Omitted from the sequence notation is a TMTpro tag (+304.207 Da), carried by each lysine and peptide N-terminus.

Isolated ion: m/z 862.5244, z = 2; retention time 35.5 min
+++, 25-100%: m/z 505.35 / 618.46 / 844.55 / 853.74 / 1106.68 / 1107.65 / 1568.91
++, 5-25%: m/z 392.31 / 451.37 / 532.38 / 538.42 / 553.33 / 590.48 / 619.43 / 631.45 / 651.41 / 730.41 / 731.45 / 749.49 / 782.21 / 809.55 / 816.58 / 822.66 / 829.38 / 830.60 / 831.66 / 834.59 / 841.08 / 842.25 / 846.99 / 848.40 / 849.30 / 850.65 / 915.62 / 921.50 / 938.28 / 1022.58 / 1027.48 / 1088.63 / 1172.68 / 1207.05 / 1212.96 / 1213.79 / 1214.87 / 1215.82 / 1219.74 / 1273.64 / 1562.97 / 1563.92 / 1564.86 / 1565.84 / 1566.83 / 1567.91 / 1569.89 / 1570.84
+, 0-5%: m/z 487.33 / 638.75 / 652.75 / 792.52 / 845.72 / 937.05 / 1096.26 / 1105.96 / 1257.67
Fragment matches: 392.31 b1, 451.37 y1, 487.33 b2-H2O, 505.35 b2, 538.42 y2, 590.48 a3, 618.46 b3, 619.43 b3 isotope, 651.41 y3, 792.52 y5-NH3, 809.55 y5, 853.74 parent-H2O²⁺, 915.62 b6, 921.50 y6-NH3, 1088.63 y8-H2O, 1106.68 y8, 1107.65 y8 isotope, 1219.74 y9, 1273.64 b10
Peptide: SLIPAEGTLSK
Certainty: 0.99
Lower-ranked matches: none
Chemical formula: C65[13C]14H136N14[15N]4O23
Mass error: -2.0 ppm
Bonds covered: 7 of 10
Organism: Homo sapiens
Precursor neutral mass: 1723.034 Da
Order taken from the database: P4-E6, G7-T8

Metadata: The sample comes from Homo sapiens. Sample conditions: strain: HEK293T; material: cultured cells; extract: AHA-labelled newly synthesized proteins, streptavidin enrichment. Protein cleavage by trypsin. The instrument in this experiment was Orbitrap Fusion Lumos; ions were fragmented by CID. Low-resolution MS/MS; allow 0.5 m/z on fragment masses.